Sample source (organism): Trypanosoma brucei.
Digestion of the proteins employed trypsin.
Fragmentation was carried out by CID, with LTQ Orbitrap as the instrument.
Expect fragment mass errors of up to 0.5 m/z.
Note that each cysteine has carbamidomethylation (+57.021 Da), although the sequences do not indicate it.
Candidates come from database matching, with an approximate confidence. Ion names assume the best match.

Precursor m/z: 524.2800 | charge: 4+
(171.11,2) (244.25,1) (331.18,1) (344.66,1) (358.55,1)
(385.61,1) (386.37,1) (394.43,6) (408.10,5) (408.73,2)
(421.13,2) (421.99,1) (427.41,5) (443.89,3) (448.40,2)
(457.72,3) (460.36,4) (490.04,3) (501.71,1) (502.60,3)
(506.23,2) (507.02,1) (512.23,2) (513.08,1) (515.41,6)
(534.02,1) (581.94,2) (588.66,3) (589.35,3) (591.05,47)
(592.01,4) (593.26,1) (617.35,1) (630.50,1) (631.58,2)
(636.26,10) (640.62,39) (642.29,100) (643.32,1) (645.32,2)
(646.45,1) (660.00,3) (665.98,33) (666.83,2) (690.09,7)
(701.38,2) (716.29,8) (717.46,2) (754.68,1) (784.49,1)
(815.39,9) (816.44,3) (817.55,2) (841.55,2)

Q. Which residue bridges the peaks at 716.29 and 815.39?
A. With a residue mass of 99.07, valine (V) matches the gap of 99.10.

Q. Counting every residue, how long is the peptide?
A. Residue count: 20.

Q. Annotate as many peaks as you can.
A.
  591.05 y11++
  394.43 y11+++
  640.62 y12++ +V
  427.41 y12+++
  690.09 y13++ +V
  460.36 y13+++
  642.29 y18+++
  665.98 y19+++ +A
  171.11 b2 +VA
  716.29 b7
  815.39 b8 +V
  457.72 b9++ +V
  515.41 b10++ +D
  636.26 y18-H2O+++
  717.46 b7 isotope
  816.44 b8 isotope

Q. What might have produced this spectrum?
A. {"VACKEGAVVDSSTSAFKIPK": "very strong, 99%"}

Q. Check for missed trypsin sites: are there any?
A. 2 skipped, after K4 and K17.

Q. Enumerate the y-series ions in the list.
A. y11, y12, y13, y18 and y19.

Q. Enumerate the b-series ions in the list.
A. b2, b7, b8, b9 and b10.